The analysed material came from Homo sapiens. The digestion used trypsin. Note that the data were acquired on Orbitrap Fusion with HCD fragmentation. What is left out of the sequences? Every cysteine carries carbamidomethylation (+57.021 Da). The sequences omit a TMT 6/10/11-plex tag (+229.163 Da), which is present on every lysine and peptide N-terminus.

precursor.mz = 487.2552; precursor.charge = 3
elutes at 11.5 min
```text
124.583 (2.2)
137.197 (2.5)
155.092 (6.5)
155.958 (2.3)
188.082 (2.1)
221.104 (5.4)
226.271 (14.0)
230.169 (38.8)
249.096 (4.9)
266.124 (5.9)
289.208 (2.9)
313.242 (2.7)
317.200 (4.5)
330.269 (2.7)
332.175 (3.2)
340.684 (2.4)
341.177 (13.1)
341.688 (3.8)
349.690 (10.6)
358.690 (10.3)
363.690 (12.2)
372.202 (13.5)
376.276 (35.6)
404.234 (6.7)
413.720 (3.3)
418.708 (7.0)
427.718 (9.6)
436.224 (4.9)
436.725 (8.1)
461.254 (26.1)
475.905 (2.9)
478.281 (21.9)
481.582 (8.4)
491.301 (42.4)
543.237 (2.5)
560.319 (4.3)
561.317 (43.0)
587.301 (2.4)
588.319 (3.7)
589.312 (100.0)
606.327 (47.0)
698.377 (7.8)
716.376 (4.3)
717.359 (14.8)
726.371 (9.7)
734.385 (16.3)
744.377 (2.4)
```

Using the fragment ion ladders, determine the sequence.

The precursor ion (m/z 487.2552, charge 3+) has a neutral mass of 1458.744 Da.

Start at 19.018 (water plus a proton) and follow the y series from the C-terminus:
y1 376.276: +357.258 = K(+229.16)
y2 491.301: +115.025 = D
y3 606.327: +115.026 = a gap consistent with D
y4 734.385: +128.058 = Q
Subtracting the last y ion from MH+: 725.37 = an unassigned stretch

The b ladder begins at 1.007 (a proton) and is read from the N-terminus:
b1 317.200: +316.193 = S with the terminal +229.16
b2 404.234: +87.034 = S
b3 461.254: +57.020 = G
b4 589.312: +128.058 = Q
b5 726.371: +137.059 = H

That gives SSGQHQ<115.026>DK; these steps do not settle the rest.

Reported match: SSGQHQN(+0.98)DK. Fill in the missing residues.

N(+0.98) accounts for the 115.026 gap (calc. 115.027).
Peptide mass: 1458.747 Da (calculated).

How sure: almost certain
Matched peaks:
ion	m/z
b4+	589.312
y3+	606.327
a4+	561.317
y2+	491.301
cleaved tag	230.169
y1+	376.276
b3+	461.254
y4+	734.385
y4-NH3+	717.359
b5++	363.690
y4-H2O++	358.690
b5+	726.371
b6++	427.718
precursor-NH3+++	481.582
a5+	698.377
b6-H2O++	418.708
b2+	404.234
int(QH)	266.124
y5++	436.224
b1+	317.200
y4-H2O+	716.376
y3-H2O+	588.319
a1+	289.208